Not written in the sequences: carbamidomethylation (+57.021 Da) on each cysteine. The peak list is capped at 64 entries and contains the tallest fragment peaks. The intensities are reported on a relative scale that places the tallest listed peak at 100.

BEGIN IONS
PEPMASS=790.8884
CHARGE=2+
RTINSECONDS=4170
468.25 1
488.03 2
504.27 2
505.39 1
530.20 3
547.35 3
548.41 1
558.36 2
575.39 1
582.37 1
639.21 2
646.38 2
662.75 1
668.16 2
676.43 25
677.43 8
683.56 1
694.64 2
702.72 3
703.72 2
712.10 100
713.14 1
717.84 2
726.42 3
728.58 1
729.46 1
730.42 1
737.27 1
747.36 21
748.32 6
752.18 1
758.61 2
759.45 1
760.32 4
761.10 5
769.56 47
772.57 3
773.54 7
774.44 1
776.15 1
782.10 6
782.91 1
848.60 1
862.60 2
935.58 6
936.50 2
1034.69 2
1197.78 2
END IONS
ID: [Carbamyl]-DPQYVSGDPYRLK
How sure: 85%
Competing matches: -
Modifications: carbamylation on the N-terminus
Formula: C70H105N19O23
Precursor error: -0.5 ppm
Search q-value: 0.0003
Neutral mass: 1579.762 Da
Order not fixed by the main ion series: P2-Y4, S6-D8, P9-K13
Annotated peaks:
- b4-NH3, 530.20
- b4, 547.35
- b4 isotope, 548.41
- b5, 646.38
- y5, 676.43
- y5 isotope, 677.43
- y12++, 712.10
- b7-H2O, 772.57
- prec-H2O++, 782.10
- y8, 935.58
- y8 isotope, 936.50
- y9, 1034.69

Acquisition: Organism(s): Bacillus subtilis subsp. subtilis str. 168. Experimental condition: strain: 168 trp+; material: cells; extract: Lys-C digest; method: LTQ Orbitrap Elite, CID. Note that fragmentation was by CID. Fragment tolerance: 0.5 m/z.